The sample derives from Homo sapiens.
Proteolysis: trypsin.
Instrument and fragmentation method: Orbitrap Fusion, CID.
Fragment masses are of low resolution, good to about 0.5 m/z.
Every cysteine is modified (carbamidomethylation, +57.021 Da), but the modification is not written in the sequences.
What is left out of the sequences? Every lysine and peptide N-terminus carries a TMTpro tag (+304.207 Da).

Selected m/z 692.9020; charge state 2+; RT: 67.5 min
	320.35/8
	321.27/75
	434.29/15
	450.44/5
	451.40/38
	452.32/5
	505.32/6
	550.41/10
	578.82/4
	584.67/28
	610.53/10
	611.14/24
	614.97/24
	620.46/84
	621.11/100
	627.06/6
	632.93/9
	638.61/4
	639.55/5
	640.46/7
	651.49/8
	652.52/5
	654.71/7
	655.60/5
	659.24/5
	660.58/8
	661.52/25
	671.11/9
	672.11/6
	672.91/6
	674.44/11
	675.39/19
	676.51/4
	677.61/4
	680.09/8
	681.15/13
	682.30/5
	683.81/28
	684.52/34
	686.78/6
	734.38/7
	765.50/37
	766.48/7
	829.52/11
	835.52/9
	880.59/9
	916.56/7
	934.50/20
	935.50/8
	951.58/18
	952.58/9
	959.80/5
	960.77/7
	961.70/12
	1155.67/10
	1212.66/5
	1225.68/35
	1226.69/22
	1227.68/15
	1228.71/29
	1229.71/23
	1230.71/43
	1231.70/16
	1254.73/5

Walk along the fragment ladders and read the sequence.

Precursor: m/z 692.9020; charge: 2+; neutral mass: 1383.789 Da.

y ladder as read from the C-terminus, with water plus a proton (19.018) as the base:
y1 451.40: +432.38 = K(+304.21)
y2 550.41: +99.01 = V
y3 651.49: +101.08 = T
y4 765.50: +114.01 = N
y5 880.59: +115.09 = D
y6 951.58: +70.99 = A
MH+ - last y ion: 433.22 = E with the terminal +304.21

b series, read from the N-terminus, beginning at a proton (1.007):
b1 434.29: +433.28 = E with the terminal +304.21
b2 505.32: +71.03 = A
b3 620.46: +115.14 = D
b4 734.38: +113.92 = N
b5 835.52: +101.14 = T
b6 934.50: +98.98 = V
From the last b ion to the whole peptide (MH+ - H2O): 432.29 = K(+304.21)

The matched peptide reads EADNTVK and has a calculated mass of 1383.785 Da.

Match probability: 99%
Annotation: 451.40: y1, 550.41: y2, 651.49: y3, 765.50: y4, 880.59: y5, 951.58: y6, 434.29: b1, 505.32: b2, 620.46: b3, 734.38: b4, 835.52: b5, 934.50: b6, 916.56: b6-H2O, 683.81: precursor-H2O++, 452.32: y1 isotope, 766.48: y4 isotope, 935.50: b6 isotope, 952.58: y6 isotope